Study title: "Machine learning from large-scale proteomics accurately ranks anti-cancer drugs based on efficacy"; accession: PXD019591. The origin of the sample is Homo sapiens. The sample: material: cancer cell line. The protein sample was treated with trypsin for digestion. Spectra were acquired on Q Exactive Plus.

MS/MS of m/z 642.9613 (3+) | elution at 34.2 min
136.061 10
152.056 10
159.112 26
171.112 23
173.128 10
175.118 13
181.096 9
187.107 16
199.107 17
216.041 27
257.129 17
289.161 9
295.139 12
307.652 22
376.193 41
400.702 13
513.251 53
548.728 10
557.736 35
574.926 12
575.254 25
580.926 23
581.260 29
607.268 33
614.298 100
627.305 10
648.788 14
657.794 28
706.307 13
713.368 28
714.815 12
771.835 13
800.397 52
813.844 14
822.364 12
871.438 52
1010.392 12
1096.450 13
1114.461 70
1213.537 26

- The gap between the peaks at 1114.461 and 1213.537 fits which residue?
  The distance between the peaks is 99.076, which fits the residue mass of valine (V), 99.068.

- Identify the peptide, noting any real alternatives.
  VSPTNNTVY[Phospho]ASVTHSNR - confident

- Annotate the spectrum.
  614.298: y5, 1114.461: y9, 513.251: y4, 800.397: y7, 871.438: y8, 376.193: y3, 557.736: y9^2+, 607.268: y10^2+, 581.260: y15^3+ isotope, 713.368: y6, 657.794: y11^2+, 216.041: Y(ph) immonium, 159.112: a2, 1213.537: y10, 171.112: int. PT-CO, 580.926: y15^3+, 307.652: y5^2+, 257.129: y4^2+, 199.107: int. PT, 187.107: b2, 648.788: y11-H2O^2+, 813.844: y14-NH3^2+, 400.702: y7^2+, 1096.450: y9-H2O, 706.307: y12-NH3^2+, 175.118: y1, 771.835: y13^2+, 822.364: y14^2+, 714.815: y12^2+, 627.305: int. PTNNTV, 548.728: y9-H2O^2+, 181.096: int. PT-H2O, 289.161: y2